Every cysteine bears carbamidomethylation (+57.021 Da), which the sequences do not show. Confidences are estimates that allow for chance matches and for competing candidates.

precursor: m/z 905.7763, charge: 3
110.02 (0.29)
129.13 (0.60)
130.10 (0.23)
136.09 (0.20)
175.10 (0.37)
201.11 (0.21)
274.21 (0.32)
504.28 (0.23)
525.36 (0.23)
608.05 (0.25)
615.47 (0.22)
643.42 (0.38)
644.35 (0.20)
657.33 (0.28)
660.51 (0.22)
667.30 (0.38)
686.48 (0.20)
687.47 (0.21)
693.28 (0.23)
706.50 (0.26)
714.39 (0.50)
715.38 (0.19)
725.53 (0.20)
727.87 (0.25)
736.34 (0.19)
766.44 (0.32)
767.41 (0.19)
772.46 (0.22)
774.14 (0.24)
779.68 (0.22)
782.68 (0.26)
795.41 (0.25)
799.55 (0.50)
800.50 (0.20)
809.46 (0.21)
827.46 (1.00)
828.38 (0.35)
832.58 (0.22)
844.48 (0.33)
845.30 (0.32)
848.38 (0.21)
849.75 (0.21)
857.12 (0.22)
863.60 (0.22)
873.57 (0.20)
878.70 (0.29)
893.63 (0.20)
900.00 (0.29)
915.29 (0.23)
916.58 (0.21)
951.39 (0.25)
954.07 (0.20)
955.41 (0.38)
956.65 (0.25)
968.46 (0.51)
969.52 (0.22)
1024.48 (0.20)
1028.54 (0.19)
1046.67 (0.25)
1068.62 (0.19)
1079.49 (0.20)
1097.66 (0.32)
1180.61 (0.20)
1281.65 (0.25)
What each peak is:
b7: 827.46
y8: 968.46
b6: 714.39
b8: 955.41
y5: 667.30
b5: 643.42
y1: 175.10
b7 13C: 828.38
y6: 766.44
y2: 274.21
y9 or b19-H2O²⁺: 1097.66
p-H2O³⁺: 900.00
y4: 504.28
y8 13C: 969.52
b7-H2O: 809.46
b3²⁺: 201.11
y9-H2O: 1079.49
imm Y: 136.09
b5 13C: 644.35
b6 13C: 715.38
b13²⁺: 736.34
y6 13C: 767.41
Proposed peptides:
1. ERDIEALKSSLQTM[+15.9949]ESDVYTEVR | very high
Precursor mass error: +0.1 ppm
Explained intensity: 41%
Bond coverage: 12 of 22
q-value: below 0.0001
Species: Mus musculus

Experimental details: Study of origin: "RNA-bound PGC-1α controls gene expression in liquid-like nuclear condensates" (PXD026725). The sample material stems from Mus musculus. The study asks how the C-terminal domain of the transcriptional coactivator PGC-1α binds RNA and assembles protein complexes in muscle cells. Recombinant His-tagged PGC-1α CTD was used to pull down interacting proteins from C2C12 myotube nuclear extracts, with or without RNase treatment, against no-bait controls; TMT proteomics was also performed. Protein cleavage by trypsin. Fragments were measured at unit resolution, so match them within 0.5 m/z.